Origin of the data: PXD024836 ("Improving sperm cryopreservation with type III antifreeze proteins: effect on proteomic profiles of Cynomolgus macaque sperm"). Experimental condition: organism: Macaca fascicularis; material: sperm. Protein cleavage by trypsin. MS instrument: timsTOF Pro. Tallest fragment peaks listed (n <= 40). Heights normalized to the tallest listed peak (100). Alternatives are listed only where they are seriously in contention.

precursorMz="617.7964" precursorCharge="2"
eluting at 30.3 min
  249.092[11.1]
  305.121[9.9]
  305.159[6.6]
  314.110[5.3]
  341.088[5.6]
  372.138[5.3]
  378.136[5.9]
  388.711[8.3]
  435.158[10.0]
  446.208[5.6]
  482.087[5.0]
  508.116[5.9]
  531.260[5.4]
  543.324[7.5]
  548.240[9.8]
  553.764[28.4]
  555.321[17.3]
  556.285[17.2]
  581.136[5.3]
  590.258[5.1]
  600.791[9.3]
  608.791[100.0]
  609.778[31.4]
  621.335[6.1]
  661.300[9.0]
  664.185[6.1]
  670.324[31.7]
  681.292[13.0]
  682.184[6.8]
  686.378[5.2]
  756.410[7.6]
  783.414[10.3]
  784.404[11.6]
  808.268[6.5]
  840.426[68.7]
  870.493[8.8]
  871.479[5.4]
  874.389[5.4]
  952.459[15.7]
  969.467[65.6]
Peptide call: QHEGINSFFR, 99%
Monoisotopic mass: 1233.5891 Da; Mass error: -8.8 ppm; Explained intensity: 65%; Backbone bonds with an ion: 6 of 9; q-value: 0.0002; Neutral mass: 1233.578 Da
Explained peaks: {"b2-NH3": 249.09, "y2-NH3": 305.16, "b3-NH3": 378.14, "b4-NH3": 435.16, "b5-NH3": 548.24, "y9^2": 553.76, "y4": 556.29, "precursor-H2O^2": 608.79, "b6-H2O": 661.30, "y5": 670.32, "y6": 783.41, "y7": 840.43, "y8-NH3": 952.46, "y8": 969.47}